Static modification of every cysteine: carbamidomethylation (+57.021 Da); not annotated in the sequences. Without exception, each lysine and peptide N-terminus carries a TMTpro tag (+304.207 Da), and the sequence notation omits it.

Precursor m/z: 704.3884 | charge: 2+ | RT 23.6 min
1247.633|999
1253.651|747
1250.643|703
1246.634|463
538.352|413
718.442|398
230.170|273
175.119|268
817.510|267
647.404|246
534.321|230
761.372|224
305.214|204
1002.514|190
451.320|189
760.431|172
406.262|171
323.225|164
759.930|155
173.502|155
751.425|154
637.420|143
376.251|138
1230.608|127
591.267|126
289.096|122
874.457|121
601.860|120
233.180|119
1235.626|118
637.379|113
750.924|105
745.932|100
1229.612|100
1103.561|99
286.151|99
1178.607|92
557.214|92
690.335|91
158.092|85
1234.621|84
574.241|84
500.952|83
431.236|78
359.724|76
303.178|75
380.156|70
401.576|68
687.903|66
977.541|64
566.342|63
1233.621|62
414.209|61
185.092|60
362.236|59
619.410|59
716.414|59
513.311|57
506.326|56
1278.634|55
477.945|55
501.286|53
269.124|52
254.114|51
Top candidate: TQLAVCQQR
Estimated confidence: high, 99%
Competing matches: none in contention
Modifications: only the fixed ones
Bonds covered: 8 of 8
Source protein: Peptidyl-prolyl cis-trans isomerase FKBP4 (Fkbp4, Q9QVC8)
Residues: 391-399
Neutral mass: 1406.762 Da
Order not fixed by the main ion series: none
Peak assignments: 175.119: y_1 +R; 303.178: y_2 +Q; 431.236: y_3 +Q; 591.267: y_4 +C; 690.335: y_5 +V; 761.372: y_6 +A; 874.457: y_7 +L; 1002.514: y_8 +Q; 406.262: b_1 +T; 534.321: b_2 +Q; 647.404: b_3 +L; 718.442: b_4 +A; 817.510: b_5 +V; 977.541: b_6 +C; 158.092: y_1-NH3; 286.151: y_2-NH3; 414.209: y_3-NH3; 574.241: y_4-NH3; 506.326: a_2; 619.410: a_3; 305.214: cleaved tag

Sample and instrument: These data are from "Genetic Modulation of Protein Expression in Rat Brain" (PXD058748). The sample material stems from Rattus norvegicus. Sample conditions: material: whole brain. Enzyme: trypsin. The mass spectrometer used was Orbitrap Fusion, with HCD as the fragmentation method.